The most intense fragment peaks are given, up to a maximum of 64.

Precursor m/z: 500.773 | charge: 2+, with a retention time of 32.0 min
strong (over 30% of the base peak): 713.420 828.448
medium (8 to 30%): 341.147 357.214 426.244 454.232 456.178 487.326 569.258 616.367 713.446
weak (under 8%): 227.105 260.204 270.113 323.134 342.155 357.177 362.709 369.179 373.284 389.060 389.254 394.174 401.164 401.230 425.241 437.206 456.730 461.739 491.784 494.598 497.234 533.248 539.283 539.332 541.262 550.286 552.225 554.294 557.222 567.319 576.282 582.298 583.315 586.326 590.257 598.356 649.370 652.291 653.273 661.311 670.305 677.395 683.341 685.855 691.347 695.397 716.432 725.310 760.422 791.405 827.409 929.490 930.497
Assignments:
373.284,y3 +IIK
487.326,y4 +N
616.367,y5 +E
713.420,y6 +P
357.214,y6²⁺
828.448,y7 +D
929.490,y8 +T
598.356,y5-H2O
270.113,b3-H2O
227.105,internal-PE
323.134,internal-PEN-H2O
341.147,internal-PEN
357.177,internal-ENI
454.232,internal-PENI
567.319,internal-PENII
Proposed sequence: ATDPENIIK, probability 99%
Modified residues: none; Elemental formula: C43H73N11O16; Intensity explained: 58%; Bond coverage: 6 of 8; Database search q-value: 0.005; Protein match: Synaptophysin (SYP, P08247); Protein positions: 170-178; Measured neutral mass: 999.531 Da; Order not shown by the fragments: I7-K9

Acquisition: The sample was sourced from Homo sapiens. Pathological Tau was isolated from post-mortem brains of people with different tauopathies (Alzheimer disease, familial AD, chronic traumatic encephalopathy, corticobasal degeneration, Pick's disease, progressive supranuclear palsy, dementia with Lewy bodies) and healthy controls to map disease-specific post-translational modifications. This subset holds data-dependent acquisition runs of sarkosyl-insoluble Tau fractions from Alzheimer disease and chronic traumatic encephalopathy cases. Sample details: material: cerebral cortex; clinical group: Alzheimer disease; extract: sarkosyl-insoluble fraction. The proteins underwent trypsin digestion. Data acquired on timsTOF Pro.